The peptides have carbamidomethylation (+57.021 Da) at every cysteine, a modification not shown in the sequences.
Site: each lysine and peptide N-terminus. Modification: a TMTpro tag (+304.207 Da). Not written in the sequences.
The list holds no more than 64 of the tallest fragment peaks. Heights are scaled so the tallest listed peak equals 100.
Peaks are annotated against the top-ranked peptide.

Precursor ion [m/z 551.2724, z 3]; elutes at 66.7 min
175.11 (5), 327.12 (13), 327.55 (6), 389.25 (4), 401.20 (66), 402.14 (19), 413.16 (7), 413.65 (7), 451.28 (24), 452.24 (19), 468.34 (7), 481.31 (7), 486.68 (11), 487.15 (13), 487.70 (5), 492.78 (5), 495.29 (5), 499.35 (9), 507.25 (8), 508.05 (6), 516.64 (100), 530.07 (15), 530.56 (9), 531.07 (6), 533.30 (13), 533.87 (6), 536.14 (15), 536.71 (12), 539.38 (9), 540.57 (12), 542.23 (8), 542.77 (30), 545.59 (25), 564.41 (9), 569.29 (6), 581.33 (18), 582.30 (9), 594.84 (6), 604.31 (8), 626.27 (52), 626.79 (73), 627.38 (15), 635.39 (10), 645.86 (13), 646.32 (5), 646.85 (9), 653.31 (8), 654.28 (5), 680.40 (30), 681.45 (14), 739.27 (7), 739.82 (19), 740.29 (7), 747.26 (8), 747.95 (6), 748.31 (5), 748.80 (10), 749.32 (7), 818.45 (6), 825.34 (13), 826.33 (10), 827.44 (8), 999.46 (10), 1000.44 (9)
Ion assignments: 175.11: y1 +R; 401.20: y3 +PE; 653.31: y5 +HD; 327.12: y5(2+); 825.34: y7 +GD; 413.16: y7(2+); 487.15: y8(2+) +F; 536.14: y9(2+) +V; 581.33: b2 +FE; 680.40: b3 +V; 999.46: b6 +FGD; 626.79: b8(2+) +HD; 739.82: b10(2+) +PE; 545.59: parent-18(3+); 402.14: y3 iso1; 681.45: b3 iso1
Possible peptides: {"FEVFGDHDPER": "high"}
Formula: C68[13C]7H107N17[15N]2O23
Intensity explained: 38%

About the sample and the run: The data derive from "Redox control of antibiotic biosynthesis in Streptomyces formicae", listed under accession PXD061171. The biological source of the sample is Streptomyces formicae. Experimental condition: material: whole-cell biomass; medium: SFM agar; time: 5 days growth. Digest: trypsin. Peptides were fragmented with CID and the spectra were recorded on Orbitrap Eclipse. Low-resolution MS/MS; allow 0.5 m/z on fragment masses.